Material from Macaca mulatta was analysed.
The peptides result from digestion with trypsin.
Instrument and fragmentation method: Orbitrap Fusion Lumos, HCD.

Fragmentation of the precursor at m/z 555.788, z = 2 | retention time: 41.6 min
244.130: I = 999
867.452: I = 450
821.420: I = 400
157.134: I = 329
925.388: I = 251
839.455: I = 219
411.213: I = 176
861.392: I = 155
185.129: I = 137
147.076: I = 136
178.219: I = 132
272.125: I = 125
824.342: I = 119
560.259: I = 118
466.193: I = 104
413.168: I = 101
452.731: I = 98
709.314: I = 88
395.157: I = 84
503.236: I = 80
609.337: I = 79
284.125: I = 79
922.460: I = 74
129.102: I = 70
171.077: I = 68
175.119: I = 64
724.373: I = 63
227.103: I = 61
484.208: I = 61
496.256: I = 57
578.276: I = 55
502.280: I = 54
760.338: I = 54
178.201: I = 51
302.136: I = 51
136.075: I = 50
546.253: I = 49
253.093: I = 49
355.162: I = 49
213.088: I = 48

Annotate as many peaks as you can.
147.076 (y1 +Q), 244.130 (y2 +P), 253.093 (b2 +DH), 503.236 (b4 +LH), 560.259 (b5 +G), 867.452 (b8 +PPL), 227.103 (y2-NH3), 839.455 (a8)

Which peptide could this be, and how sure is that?
* DHLHGPPLPQ [very high]

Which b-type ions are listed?
b2, b4, b5 and b8.

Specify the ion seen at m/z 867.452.
The ion at m/z 867.452 is b8, corresponding to the first 8 residues (DHLHGPPL), charge 1+.